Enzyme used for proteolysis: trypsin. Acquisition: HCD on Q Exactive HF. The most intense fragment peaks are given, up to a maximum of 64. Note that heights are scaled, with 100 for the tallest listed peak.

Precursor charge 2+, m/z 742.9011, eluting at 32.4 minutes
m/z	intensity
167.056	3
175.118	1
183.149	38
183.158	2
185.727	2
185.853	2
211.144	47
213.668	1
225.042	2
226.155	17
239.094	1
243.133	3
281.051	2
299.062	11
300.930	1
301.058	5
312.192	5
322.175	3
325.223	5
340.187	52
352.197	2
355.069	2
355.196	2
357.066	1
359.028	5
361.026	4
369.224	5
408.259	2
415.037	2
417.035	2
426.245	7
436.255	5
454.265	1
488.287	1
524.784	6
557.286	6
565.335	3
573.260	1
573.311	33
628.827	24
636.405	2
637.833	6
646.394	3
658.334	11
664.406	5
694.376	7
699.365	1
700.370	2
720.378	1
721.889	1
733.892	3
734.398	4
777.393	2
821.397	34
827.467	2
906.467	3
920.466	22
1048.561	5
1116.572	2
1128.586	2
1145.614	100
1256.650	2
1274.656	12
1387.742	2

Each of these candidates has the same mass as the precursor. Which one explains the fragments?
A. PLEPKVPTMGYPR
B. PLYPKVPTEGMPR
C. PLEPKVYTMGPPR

C, sequence PLEPKVYTMGPPR. Match counts for b and y ions: 15 for A, 6 for B and 21 for C.

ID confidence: 0.99
Assigned peaks: 175.118 y(1), 183.149 a(2), 211.144 b(2), 226.155 internal PK, 243.133 internal LE, 312.192 a(3), 322.175 b(3)-H2O, 325.223 internal PKV, 340.187 b(3), 352.197 y(3)-NH3, 355.196 internal EPK, 369.224 y(3), 426.245 y(4), 454.265 internal EPKV, 488.287 internal PKVY, 524.784 y(9)++, 557.286 y(5), 565.335 b(5), 573.311 y(10)++, 628.827 y(11)-H2O++, 636.405 a(6), 637.833 y(11)++, 646.394 b(6)-H2O, 658.334 y(6), 664.406 b(6), 694.376 y(12)++, 720.378 internal PKVYTM, 733.892 prec-H2O++, 734.398 prec-H2O++ 13C, 821.397 y(7), 827.467 b(7), 920.466 y(8), 1048.561 y(9), 1116.572 b(10), 1128.586 y(10)-NH3, 1145.614 y(10), 1256.650 y(11)-H2O, 1274.656 y(11), 1387.742 y(12)